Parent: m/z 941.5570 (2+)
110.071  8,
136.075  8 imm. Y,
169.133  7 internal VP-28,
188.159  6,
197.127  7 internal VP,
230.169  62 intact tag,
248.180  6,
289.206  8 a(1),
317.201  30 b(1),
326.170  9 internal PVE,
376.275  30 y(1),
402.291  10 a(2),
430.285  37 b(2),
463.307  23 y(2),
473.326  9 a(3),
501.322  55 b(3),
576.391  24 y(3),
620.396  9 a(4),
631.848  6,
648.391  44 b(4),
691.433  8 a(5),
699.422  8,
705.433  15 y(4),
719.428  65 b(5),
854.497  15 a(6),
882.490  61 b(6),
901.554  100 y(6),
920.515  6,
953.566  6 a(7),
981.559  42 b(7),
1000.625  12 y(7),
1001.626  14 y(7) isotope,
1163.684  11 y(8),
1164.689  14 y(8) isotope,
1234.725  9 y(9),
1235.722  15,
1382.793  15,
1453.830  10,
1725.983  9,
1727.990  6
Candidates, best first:
  (+229.16)-SLAFAYVPVELSK(+229.16) (prob. 0.99)
Chemical formula: C84[13C]8H146N16[15N]2O23; Calculated mass: 1881.1017 Da; Precursor error: -1.2 ppm; Share of listed intensity explained: 89%; Bond coverage: 11 of 12; Organism: Felis catus; Neutral mass: 1881.099 Da

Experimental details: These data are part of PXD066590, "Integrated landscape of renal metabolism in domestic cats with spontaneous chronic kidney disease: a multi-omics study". Derived from Felis catus. Proteolysis was carried out with trypsin. The experiment used Orbitrap Fusion Lumos as its mass spectrometer.